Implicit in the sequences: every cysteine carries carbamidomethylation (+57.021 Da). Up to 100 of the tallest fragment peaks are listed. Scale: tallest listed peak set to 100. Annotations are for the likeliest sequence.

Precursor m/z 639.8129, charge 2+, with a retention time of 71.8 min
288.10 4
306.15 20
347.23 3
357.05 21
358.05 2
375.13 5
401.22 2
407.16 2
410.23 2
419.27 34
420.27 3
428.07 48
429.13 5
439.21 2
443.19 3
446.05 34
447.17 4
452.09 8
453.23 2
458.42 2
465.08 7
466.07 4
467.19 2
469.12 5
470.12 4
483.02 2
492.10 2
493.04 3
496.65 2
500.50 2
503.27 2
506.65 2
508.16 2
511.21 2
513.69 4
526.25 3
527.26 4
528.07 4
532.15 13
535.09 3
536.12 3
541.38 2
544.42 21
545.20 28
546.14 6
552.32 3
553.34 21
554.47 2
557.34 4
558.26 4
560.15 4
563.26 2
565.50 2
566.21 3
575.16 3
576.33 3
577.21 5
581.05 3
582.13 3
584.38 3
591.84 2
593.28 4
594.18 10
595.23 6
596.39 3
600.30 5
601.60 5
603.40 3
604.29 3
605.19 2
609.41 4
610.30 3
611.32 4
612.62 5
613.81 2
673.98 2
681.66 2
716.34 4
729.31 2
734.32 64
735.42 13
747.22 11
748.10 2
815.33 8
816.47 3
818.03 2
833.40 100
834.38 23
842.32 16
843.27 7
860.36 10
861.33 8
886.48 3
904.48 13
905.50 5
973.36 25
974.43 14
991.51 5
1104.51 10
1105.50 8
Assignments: 306.15 -> y2, 419.27 -> y3, 532.15 -> y4, 734.32 -> y6, 833.40 -> y7, 904.48 -> y8, 991.51 -> y9, 553.34 -> y10^2, 375.13 -> b3, 446.05 -> b4, 545.20 -> b5, 747.22 -> b7, 860.36 -> b8, 973.36 -> b9, 1104.51 -> b10, 401.22 -> y3-H2O, 716.34 -> y6-H2O, 815.33 -> y7-H2O, 886.48 -> y8-H2O, 544.42 -> y10-H2O^2, 357.05 -> b3-H2O, 428.07 -> b4-H2O, 527.26 -> b5-H2O, 729.31 -> b7-H2O, 842.32 -> b8-H2O, 420.27 -> y3+i, 447.17 -> b4+i, 546.14 -> b5+i, 735.42 -> y6+i, 748.10 -> b7+i, 834.38 -> y7+i, 905.50 -> y8+i
First choice: [+42.0106]-MNSAVDSLLMR (99%)
Formula: C52H91N15O18S2; Mass error: +0.4 ppm; Intensity explained: 70%; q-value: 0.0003

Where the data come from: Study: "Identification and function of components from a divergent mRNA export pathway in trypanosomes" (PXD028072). The sample under study is from Trypanosoma cruzi Dm28c. Conditions of this sample: strain: Dm28c; treatment: pull-down bait TcSub2. The proteins had been digested by trypsin. Spectrometer: LTQ Orbitrap XL ETD. MS2 resolution: low (0.5 m/z tolerance).